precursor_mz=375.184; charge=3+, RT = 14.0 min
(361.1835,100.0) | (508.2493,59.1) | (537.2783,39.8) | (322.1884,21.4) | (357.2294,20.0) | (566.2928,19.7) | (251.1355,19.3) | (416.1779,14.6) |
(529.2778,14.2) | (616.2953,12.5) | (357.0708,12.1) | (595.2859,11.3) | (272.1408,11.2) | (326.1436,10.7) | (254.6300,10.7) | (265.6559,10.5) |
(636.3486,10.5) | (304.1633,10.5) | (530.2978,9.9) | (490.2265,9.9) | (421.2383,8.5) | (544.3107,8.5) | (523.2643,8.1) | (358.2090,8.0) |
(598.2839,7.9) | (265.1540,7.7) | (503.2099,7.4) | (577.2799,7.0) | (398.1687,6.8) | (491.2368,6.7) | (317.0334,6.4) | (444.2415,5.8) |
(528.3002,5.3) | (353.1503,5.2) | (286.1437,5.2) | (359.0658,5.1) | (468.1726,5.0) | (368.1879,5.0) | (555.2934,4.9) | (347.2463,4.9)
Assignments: 304.1633 (y2), 361.1835 (y3), 508.2493 (y4), 254.6300 (y4^2+), 595.2859 (y5), 416.1779 (b4), 616.2953 (b6), 577.2799 (y5-H2O), 398.1687 (b4-H2O), 598.2839 (b6-H2O)
Rank 1: GDKDLSFGER
Conf.: 0.99
Alternatives: none
Calculated mass: 1122.5306 Da
Bonds covered: 5 of 9
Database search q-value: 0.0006
Protein: Transcriptional regulator, CarD family (MXAN_2627, Q1D927)
Precursor neutral mass: 1122.530 Da

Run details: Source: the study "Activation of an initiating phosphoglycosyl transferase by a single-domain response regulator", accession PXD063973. Sample from Myxococcus xanthus DK 1622. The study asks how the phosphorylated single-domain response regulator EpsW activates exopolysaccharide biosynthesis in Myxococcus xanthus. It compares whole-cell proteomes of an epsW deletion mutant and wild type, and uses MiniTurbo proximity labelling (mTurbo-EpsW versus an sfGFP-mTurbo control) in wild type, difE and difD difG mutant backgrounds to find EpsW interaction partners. Recorded for this sample: strain: DK1622 background; material: cells. The proteins were cleaved with trypsin. The instrument was Orbitrap Exploris 480, and the fragmentation method was HCD.